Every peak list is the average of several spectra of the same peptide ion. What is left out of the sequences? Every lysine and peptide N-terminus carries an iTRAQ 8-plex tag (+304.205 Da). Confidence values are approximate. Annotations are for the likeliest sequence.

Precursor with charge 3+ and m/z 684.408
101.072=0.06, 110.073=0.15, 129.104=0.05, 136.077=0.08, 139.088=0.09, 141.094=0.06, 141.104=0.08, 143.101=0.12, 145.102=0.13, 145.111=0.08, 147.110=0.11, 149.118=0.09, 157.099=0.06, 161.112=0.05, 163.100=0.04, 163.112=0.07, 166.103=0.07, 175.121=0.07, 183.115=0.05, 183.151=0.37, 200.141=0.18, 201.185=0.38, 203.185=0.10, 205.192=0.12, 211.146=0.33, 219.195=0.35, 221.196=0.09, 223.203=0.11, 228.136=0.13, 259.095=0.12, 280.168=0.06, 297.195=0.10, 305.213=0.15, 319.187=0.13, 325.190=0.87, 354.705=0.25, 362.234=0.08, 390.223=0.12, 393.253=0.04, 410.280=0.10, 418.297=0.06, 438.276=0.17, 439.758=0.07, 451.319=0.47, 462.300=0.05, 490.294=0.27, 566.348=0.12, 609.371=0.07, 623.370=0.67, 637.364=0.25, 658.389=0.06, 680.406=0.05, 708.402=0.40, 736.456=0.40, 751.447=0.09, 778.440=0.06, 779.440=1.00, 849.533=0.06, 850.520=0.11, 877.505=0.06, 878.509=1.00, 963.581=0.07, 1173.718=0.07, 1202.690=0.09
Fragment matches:
- 101.072: imm Q
- 183.151: int PL-CO
- 200.141: int LN-CO
- 211.146: int PL
- 228.136: int LN
- 305.213: intact tag
- 325.190: int PLN
- 362.234: b1
- 438.276: int PLNI
- 451.319: y1
- 462.300: a2
- 490.294: b2
- 566.348: y2
- 609.371: a3
- 623.370: y3
- 637.364: b3
- 680.406: a4
- 708.402: b4
- 736.456: y4
- 751.447: a5
- 779.440: b5
- 849.533: y5
- 850.520: a6
- 878.509: b6
- 963.581: y6
- 1173.718: y8
- 1202.690: b9
Proposed sequence: GQFAAVPLNILGDK
Reliability: almost certain, 99%
Close rivals: -
Chemical formula: C80[13C]14H155N23[15N]2O25 | Calculated monoisotopic mass: 2050.2036 Da | Share of listed intensity explained: 66% | Protein: Phosphoserine aminotransferase (serC, P23721) | Position in protein: 78-91

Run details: Species of origin: Escherichia coli. Fragmentation type: HCD.